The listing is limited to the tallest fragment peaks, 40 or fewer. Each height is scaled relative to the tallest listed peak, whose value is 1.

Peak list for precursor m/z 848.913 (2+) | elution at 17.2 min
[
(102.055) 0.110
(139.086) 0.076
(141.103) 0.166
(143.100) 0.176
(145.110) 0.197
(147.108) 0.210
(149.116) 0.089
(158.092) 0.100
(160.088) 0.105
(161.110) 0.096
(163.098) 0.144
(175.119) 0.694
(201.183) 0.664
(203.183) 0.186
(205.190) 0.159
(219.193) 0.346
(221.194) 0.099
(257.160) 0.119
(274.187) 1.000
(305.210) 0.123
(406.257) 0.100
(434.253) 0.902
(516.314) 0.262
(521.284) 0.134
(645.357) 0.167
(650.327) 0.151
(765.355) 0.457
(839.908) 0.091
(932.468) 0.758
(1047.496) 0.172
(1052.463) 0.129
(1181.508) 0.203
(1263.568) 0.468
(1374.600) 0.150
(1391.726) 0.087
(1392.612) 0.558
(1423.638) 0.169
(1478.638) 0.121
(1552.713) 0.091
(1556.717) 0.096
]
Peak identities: 175.119 = y1, 274.187 = y2, 516.314 = y4, 645.357 = y5, 932.468 = y8, 1047.496 = y9, 1263.568 = y11, 434.253 = b1, 521.284 = b2, 650.327 = b3, 765.355 = b4, 1052.463 = b7, 1181.508 = b8, 1423.638 = b10, 158.092 = y1-NH3, 257.160 = y2-NH3, 406.257 = a1, 839.908 = parent-H2O++, 102.055 = immonium E, 305.210 = tag ion
Best candidate: (itraq8)-ESEDGTEELEVR
Est. probability: 0.99
Other contenders: none
PTMs: an iTRAQ 8-plex tag on the N-terminus | Matched intensity: 62% | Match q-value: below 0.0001 | Neutral mass: 1695.811 Da

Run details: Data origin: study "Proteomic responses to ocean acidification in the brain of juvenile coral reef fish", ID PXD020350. Origin (species): Acanthochromis polyacanthus. The study examines how elevated CO2 (short-term, long-term developmental and inter-generational exposure) affects the brain proteome of 5-week-old juvenile spiny damselfish whose parents were either behaviourally sensitive or tolerant to elevated CO2. Pools of three brains per treatment and parental phenotype were labelled with iTRAQ 8-plex, giving two experiments (two family lines) each mixing four CO2 treatments for two parental phenotypes. Conditions of this sample: material: whole brain; time: juvenile, 5 weeks old; extract: protein, tryptic peptides, SCX fractionated; mixed channels: control and elevated CO2 (short-term, long-term, inter-generational) for sensitive and tolerant parental phenotypes. The proteins were cleaved with trypsin. The instrument in this experiment was Q Exactive HF.